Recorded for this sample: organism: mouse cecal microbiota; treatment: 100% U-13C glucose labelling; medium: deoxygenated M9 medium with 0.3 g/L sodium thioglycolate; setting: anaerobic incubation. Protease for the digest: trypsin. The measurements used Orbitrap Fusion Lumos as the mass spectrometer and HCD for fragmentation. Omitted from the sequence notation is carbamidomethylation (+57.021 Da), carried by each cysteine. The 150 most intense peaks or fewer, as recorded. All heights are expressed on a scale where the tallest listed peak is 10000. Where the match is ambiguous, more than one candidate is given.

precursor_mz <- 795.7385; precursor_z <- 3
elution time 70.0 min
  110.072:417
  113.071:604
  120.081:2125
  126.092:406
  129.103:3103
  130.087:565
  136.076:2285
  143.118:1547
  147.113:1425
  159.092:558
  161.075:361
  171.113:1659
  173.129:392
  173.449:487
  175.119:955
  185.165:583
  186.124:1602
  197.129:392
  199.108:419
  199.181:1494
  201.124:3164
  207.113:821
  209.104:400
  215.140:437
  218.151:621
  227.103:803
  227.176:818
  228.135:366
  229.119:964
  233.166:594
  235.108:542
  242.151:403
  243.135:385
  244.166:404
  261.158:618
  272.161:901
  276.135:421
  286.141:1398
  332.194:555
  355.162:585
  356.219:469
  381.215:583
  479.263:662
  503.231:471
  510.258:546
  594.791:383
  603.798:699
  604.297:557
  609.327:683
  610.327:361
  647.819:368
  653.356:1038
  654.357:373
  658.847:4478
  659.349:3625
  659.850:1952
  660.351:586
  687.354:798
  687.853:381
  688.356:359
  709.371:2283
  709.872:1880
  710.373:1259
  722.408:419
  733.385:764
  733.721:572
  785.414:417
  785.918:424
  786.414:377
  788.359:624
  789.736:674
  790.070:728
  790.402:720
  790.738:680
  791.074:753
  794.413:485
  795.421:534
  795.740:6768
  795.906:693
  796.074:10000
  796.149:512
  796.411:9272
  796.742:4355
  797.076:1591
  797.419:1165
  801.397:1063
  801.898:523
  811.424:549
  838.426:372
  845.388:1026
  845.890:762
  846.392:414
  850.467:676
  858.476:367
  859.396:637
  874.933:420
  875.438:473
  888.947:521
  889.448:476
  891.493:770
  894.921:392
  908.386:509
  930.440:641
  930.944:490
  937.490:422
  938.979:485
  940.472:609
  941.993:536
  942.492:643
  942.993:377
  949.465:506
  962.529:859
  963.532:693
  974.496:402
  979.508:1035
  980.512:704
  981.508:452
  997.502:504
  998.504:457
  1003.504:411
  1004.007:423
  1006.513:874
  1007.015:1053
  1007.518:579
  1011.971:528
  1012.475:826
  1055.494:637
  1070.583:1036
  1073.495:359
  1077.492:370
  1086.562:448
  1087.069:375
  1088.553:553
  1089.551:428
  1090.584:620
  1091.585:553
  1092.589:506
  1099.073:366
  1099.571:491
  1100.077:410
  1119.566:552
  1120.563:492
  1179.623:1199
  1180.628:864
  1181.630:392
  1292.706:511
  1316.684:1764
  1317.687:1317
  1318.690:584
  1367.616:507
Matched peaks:
ion	m/z
y1 +K	147.113
y2 +A	218.151
y3 +Y	381.215
y4 +E	510.258
y5 +V	609.327
y6 +I	722.408
y7 +Q	850.467
y8 +E	979.508
y10 +SL	1179.623
y11 +L	1292.706
y16++	941.993
y17++ +E	1006.513
y19++ +GK	1099.073
b5	503.231
b8 +FEE	908.386
b11++ +GKL	603.798
b16++	888.947
y1-H2O	129.103
y1-NH3	130.087
y2-NH3	201.124
y17-H2O++	997.502
b11-H2O++	594.791
a2	161.075
precursor-H2O+++	789.736
precursor+++	795.740
Imm-F	120.081
Imm-Y	136.076
b11++ iso1	604.297
y5 iso1	610.327
precursor-H2O+++ iso1	790.070
precursor-H2O+++ iso2	790.402
precursor-H2O+++ iso3	790.738
precursor+++ iso1	796.074
precursor+++ iso2	796.411
precursor+++ iso3	796.742
b16++ iso1	889.448
y16++ iso1	942.492
y16++ iso2	942.993
y8 iso1	980.512
y8 iso2	981.508
y17++ iso1	1007.015
y17++ iso2	1007.518
y19++ iso1	1099.571
y19++ iso2	1100.077
y10 iso1	1180.628
y10 iso2	1181.630
ID: GMGKEFEEGKLSLEQIVEYAK - 99%
Precursor mass error: +0.1 ppm; Backbone bonds with an ion: 14 of 20; Observed mass: 2384.194 Da